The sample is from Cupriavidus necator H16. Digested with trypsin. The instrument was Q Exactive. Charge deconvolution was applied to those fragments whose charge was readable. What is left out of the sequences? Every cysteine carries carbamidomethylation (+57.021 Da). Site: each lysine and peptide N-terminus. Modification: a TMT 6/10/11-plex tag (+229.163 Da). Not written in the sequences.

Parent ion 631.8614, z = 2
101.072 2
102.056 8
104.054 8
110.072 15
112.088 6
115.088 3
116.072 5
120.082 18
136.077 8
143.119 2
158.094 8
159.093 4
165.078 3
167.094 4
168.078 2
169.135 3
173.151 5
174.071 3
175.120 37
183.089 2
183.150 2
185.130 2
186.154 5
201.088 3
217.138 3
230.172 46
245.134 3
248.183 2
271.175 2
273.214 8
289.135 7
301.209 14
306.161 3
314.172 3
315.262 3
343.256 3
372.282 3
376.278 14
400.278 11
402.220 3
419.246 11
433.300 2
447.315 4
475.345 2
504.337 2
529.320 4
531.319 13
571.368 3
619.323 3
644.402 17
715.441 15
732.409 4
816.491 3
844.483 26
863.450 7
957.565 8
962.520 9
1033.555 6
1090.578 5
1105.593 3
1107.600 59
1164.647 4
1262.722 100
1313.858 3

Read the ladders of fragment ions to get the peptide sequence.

The precursor appears at m/z 631.8614 with charge 2+; its neutral mass is 1261.708 Da.

The y ladder begins at 19.018 (water plus a proton) and is read from the C-terminus:
y1 175.120: +156.102 = R
y2 306.161: +131.041 = M
y3 419.246: +113.085 = L/I
y5 619.323: +200.077 = a mass that would fit A + E
y6 732.409: +113.086 = L/I
y7 863.450: +131.041 = M
y8 962.520: +99.070 = V
MH+ exceeds the last y ion by 300.20, corresponding to A with the terminal +229.16

b ions: N-terminus first, starting mass one proton (1.007):
b1 301.209: +300.202 = A with the terminal +229.16
b2 400.278: +99.069 = V
b3 531.319: +131.041 = M
b4 644.402: +113.083 = L/I
b5 715.441: +71.039 = A
b6 844.483: +129.042 = E
b7 957.565: +113.082 = L/I
Going from the last b ion to the whole peptide (MH+ minus water): 287.14 = a mass that would fit M + R, or T + W

The peptide comes out as AVMLAELMR, calculated mass 1261.709 Da. The steps do not tell L from I, so the letters chosen there are not shown by the ladders.

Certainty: 99%
Ion assignments: 102.056 [immonium E]; 104.054 [immonium M]; 112.088 [immonium R-NH3]; 158.094 [y1-NH3+]; 175.120 [y1+]; 230.172 [cleaved tag]; 273.214 [a1+]; 289.135 [y2-NH3+]; 301.209 [b1+]; 306.161 [y2+]; 314.172 [internal-LAE]; 372.282 [a2+]; 400.278 [b2+]; 402.220 [y3-NH3+]; 419.246 [y3+]; 531.319 [b3+]; 619.323 [y5+]; 644.402 [b4+]; 715.441 [b5+]; 732.409 [y6+]; 816.491 [a6+]; 844.483 [b6+]; 863.450 [y7+]; 957.565 [b7+]; 962.520 [y8+]; 1262.722 [precursor+]